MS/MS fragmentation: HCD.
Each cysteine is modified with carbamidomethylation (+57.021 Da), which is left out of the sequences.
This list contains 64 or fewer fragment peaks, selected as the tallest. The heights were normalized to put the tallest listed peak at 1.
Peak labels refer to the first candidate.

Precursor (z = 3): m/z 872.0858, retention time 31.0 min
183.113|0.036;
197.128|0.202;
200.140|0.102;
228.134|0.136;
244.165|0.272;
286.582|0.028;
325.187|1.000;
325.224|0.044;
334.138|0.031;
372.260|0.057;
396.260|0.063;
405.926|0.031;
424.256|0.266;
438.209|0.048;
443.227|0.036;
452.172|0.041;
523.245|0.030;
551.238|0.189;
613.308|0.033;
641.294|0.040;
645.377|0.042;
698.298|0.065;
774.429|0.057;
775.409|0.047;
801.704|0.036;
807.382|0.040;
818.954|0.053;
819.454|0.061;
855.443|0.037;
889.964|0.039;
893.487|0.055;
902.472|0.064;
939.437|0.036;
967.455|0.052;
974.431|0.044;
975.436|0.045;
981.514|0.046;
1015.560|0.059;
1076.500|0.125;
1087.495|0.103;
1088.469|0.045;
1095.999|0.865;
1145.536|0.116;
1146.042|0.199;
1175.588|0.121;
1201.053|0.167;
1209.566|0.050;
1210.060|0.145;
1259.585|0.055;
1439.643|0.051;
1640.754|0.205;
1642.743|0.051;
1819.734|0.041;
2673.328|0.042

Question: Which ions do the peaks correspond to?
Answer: 197.128 is b2, 200.140 is internal VQ-CO, 228.134 is internal VQ, 244.165 is y2, 325.187 is b3, 372.260 is y3, 396.260 is a4, 424.256 is b4, 438.209 is b8^2, 443.227 is y7-NH3^2, 452.172 is internal PCGH, 551.238 is internal PCGHV, 641.294 is b11^2, 645.377 is y5, 774.429 is y6, 902.472 is y7, 967.455 is y16^2, 1015.560 is y8, 1087.495 is y18-NH3^2, 1095.999 is y18^2, 1145.536 is y19^2, 1146.042 is y19^2 M+1, 1175.588 is y9, 1201.053 is y20-NH3^2, 1209.566 is y20^2, 1439.643 is b13, 1640.754 is y13

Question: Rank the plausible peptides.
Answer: PVQVPCGHVFCSACLQECLKPK [99%]